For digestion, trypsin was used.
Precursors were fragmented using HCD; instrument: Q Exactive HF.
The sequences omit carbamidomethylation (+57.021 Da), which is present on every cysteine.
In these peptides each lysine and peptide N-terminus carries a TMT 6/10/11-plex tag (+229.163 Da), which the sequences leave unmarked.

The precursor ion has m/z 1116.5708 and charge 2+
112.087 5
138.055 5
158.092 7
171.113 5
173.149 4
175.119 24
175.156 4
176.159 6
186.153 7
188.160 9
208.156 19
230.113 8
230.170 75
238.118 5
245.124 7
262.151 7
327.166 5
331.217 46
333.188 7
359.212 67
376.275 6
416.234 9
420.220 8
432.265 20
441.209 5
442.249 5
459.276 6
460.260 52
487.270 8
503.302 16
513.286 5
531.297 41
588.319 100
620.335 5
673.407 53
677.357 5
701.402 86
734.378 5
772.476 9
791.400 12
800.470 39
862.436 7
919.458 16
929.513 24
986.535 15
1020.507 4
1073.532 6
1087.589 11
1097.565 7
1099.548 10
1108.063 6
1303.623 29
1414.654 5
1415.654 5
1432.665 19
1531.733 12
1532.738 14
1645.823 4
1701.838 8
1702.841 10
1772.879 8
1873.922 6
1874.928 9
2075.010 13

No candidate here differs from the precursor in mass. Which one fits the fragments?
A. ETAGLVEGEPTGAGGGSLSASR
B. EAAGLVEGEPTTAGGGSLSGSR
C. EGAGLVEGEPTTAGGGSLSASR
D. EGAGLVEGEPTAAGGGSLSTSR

Answer: A

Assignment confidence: high
Fragment ions: imm(R-NH3) = 112.087, y_1-NH3 = 158.092, internal GL = 171.113, y_1 = 175.119, internal TAG = 230.113, intact tag = 230.170, y_2-NH3 = 245.124, y_2 = 262.151, internal PTGA = 327.166, a_1 = 331.217, y_3 = 333.188, b_1 = 359.212, y_4 = 420.220, a_2 = 432.265, internal PTGAGG = 441.209, b_2-H2O = 442.249, b_2 = 460.260, a_3 = 503.302, b_3-H2O = 513.286, b_3 = 531.297, b_4 = 588.319, y_6 = 620.335, a_5 = 673.407, y_7 = 677.357, b_5 = 701.402, y_8 = 734.378, a_6 = 772.476, y_9 = 791.400, b_6 = 800.470, y_10 = 862.436, y_11 = 919.458, b_7 = 929.513, b_8 = 986.535, y_12 = 1020.507, b_9-H2O = 1097.565, y_13-H2O = 1099.548, parent-NH3(2+) = 1108.063, y_15 = 1303.623, y_16-H2O = 1414.654, y_16-H2O 13C = 1415.654, y_16 = 1432.665, y_17 = 1531.733, y_17 13C = 1532.738, y_19 = 1701.838, y_19 13C = 1702.841, y_20 = 1772.879, y_21 = 1873.922, y_21 13C = 1874.928